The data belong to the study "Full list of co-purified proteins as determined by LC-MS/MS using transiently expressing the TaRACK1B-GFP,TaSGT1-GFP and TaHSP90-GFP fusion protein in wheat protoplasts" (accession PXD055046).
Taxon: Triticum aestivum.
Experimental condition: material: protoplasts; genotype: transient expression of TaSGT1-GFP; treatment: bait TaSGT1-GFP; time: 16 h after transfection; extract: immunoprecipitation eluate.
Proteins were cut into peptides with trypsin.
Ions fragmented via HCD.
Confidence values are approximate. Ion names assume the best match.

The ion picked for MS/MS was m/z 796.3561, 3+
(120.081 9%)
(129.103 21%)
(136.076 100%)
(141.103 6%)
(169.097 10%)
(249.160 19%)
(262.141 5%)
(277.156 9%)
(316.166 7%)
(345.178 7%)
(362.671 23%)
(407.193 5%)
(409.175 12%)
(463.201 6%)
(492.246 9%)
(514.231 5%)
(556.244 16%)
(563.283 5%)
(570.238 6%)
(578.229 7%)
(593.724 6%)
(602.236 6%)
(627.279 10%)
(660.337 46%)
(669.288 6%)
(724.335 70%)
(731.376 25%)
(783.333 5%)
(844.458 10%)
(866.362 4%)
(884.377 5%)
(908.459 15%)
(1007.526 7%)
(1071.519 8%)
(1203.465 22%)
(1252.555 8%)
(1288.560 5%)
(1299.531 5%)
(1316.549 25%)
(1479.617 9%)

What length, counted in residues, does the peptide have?
Residue count: 20.

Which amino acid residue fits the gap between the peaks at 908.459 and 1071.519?
For a gap of 163.060, the match is tyrosine (Y), with residue mass 163.063.

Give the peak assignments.
y2 +DK = 262.14; y3 +M[Oxidation] = 409.18; y4 +F = 556.24; y5 +A = 627.28; y6 +P = 724.34; y6^2+ = 362.67; y8 +IA = 908.46; y9 +Y = 1071.52; b3 +KYD = 407.19; b5 +FD = 669.29; b6 +N = 783.33; b7 +T = 884.38; b10 +M[Oxidation]DG = 1203.47; b10^2+ = 602.24; b11 +L = 1316.55; b12 +Y = 1479.62; y1-H2O = 129.10; y3-CH4SO = 345.18; y4-CH4SO = 492.25; y5-CH4SO = 563.28; y6-CH4SO = 660.34; y7-CH4SO = 731.38; y8-CH4SO = 844.46; y9-CH4SO = 1007.53; b7-H2O = 866.36; b10-NH3^2+ = 593.72; b11-CH4SO = 1252.56; b11-NH3 = 1299.53; a11 = 1288.56; internal AP-CO = 141.10; internal AP = 169.10; internal LY-CO = 249.16; internal LY = 277.16; internal PAF = 316.17; internal PAFM[Oxidation] = 463.20; internal PAFM[Oxidation]D = 578.23; imm F = 120.08; imm Y = 136.08

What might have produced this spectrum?
KYDFDNTM[Oxidation]DGLYIAPAFM[Oxidation]DK
Probability correct: 0.99
Competing matches: none found

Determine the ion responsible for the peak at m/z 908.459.
mz=908.459; ion=y8; description=the last 8 residues (IAPAFMDK), charge 1+

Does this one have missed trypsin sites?
Yes: after K1 (1 in all).

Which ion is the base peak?
m/z 136.076 is identified as imm Y, representing the immonium ion of tyrosine.